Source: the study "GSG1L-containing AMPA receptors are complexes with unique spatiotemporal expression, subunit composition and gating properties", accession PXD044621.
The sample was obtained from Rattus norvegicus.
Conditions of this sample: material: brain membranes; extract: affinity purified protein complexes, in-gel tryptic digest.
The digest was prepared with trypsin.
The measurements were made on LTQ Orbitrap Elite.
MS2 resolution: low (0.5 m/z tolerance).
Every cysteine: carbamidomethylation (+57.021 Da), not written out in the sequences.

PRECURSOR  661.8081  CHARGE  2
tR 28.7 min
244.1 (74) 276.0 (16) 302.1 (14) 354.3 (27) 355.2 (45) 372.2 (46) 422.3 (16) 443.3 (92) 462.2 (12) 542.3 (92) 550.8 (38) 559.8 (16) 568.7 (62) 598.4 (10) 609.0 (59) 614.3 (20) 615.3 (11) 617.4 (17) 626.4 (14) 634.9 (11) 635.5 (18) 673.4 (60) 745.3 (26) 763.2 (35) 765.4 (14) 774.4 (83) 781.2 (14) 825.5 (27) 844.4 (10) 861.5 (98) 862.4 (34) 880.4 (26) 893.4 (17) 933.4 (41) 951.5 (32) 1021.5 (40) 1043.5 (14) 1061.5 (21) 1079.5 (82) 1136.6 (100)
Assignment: SVN(deam)CSTMVAQPK
Match confidence: near certain, 99%
PTMs: deamidation on N3; Molecular formula: C53H91N15O20S2; Precursor error: +0.8 ppm; Matched intensity: 77%; Bonds covered: 9 of 11; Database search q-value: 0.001; Taxon: Rattus norvegicus; Observed mass: 1321.602 Da; Order taken from the database: S1-V2, P11-K12
Interpreted peaks: y2 244.1, b3 302.1, y3-18 354.3, y3-17 355.2, y3 372.2, y8-18^2 422.3, y4 443.3, b4 462.2, y5 542.3, y10-18^2 559.8, y10^2 568.7, y6 673.4, y7 774.4, b7 781.2, y8-17 844.4, y8 861.5, y8 M+1 862.4, b8 880.4, b9-18 933.4, b9 951.5, y9 1021.5, b10-18 1061.5, b10 1079.5, y10 1136.6